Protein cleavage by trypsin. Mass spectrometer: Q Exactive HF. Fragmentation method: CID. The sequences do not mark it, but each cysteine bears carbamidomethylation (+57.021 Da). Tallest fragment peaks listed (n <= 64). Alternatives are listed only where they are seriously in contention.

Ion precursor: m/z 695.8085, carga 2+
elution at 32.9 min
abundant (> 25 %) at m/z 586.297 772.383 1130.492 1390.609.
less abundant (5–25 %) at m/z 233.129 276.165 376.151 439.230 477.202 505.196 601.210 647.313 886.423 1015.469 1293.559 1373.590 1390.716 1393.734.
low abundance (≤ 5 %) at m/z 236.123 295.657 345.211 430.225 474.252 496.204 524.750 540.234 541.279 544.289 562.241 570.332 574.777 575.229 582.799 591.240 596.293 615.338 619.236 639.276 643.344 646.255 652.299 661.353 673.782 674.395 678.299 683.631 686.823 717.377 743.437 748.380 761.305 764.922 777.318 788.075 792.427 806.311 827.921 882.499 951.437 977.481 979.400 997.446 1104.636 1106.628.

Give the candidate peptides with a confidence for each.
PYDENWFYTR
Confidence in the match: 99%
Runners-up: -

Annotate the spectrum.
a2 = 233.129, y2 = 276.165, b3 = 376.151, y3 = 439.230, a4 = 477.202, b4 = 505.196, y4 = 586.297, a5 = 591.240, b5 = 619.236, y5 = 772.383, y6 = 886.423, y7-H2O = 997.446, y7 = 1015.469, y8 = 1130.492, y9 = 1293.559, prec = 1390.609

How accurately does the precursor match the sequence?
Expected m/z 695.8068; deviation +2.5 ppm.

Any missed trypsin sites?
No.

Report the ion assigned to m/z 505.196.
The peak at m/z 505.196 is assigned to b4, which represents the first 4 residues (PYDE), charge 1+.